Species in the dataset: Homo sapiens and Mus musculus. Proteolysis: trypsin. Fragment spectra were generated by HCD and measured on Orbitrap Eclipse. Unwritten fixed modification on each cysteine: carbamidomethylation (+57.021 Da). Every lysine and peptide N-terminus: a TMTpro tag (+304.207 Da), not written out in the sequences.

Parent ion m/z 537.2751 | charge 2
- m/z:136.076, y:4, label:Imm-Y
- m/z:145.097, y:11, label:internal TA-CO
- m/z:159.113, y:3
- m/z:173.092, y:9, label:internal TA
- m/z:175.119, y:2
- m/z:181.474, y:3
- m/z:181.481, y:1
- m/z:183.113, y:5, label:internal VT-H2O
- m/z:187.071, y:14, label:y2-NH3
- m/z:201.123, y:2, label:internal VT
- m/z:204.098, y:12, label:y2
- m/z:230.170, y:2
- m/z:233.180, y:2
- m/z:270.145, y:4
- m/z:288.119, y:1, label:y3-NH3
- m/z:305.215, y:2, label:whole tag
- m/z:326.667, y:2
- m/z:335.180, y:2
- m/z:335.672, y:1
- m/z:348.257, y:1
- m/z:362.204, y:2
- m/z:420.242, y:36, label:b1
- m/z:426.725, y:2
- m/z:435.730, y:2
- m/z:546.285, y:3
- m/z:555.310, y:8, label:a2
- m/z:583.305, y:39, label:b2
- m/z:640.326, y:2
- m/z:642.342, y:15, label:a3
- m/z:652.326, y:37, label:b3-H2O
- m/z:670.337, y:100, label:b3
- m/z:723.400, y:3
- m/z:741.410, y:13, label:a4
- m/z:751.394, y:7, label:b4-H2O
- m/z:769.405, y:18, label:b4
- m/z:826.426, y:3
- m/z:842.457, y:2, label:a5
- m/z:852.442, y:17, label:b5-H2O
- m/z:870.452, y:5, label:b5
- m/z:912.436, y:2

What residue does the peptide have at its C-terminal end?
Asparagine [N].

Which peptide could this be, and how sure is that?
DYSVTAN - good

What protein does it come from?
L-lactate dehydrogenase B chain (LDHB, P07195, Homo sapiens), residues 83 to 89; the same sequence is also encoded elsewhere (other genes: 1).

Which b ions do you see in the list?
b1, b2, b3, b4 and b5.

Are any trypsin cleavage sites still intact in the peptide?
No missed sites.